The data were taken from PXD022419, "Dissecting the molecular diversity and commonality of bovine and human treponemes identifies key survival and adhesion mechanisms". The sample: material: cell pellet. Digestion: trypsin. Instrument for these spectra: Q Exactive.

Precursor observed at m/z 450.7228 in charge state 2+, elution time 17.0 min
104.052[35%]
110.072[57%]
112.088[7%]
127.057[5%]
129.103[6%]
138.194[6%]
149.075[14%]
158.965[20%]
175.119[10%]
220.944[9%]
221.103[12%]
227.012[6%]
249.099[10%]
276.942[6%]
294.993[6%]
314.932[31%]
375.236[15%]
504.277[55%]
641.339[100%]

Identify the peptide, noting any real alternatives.
MQHELSR
Assignment confidence: 98%
Could also be: none

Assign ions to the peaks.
{"y5": 641.339, "immonium H": 110.072, "y4": 504.277, "immonium M": 104.052, "y3": 375.236, "y1": 175.119, "immonium R-17": 112.088}